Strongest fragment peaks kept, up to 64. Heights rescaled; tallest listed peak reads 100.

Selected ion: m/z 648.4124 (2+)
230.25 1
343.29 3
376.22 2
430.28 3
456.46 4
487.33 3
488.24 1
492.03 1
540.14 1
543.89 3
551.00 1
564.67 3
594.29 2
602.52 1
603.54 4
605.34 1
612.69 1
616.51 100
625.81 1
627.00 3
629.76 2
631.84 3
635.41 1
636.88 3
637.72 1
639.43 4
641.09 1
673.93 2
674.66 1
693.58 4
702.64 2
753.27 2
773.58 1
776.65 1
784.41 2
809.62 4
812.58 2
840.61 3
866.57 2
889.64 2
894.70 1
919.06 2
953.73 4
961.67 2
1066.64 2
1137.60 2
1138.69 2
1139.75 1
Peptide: [TMT6plex]-LIFVAM[Oxidation]K[TMT6plex]
Certainty: very likely, 90%
Mods: a TMT 6/10/11-plex tag on the N-terminus, oxidation on M6 and a TMT 6/10/11-plex tag on K7 | Chemical formula: C56[13C]8H108N10[15N]2O13S | Calculated monoisotopic mass: 1294.8089 Da | Precursor error: +1.1 ppm | Bonds covered: 4 of 6 | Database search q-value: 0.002 | Order not fixed by the main ion series: V4-M6
Marked peaks: [(376.22, "y1"), (693.58, "y4"), (840.61, "y5"), (953.73, "y6"), (343.29, "b1"), (456.46, "b2"), (603.54, "b3"), (639.43, "precursor-18^2+")]

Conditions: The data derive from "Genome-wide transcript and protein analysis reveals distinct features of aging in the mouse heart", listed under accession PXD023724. The sample was obtained from Mus musculus. Sample conditions: strain: Diversity Outbred; material: heart; mixed in run: 10 mice of ages 6, 12 and 18 months, both sexes. Enzymatic digestion was performed using trypsin. Acquisition: CID on Orbitrap Fusion. Low-resolution MS/MS; allow 0.5 m/z on fragment masses.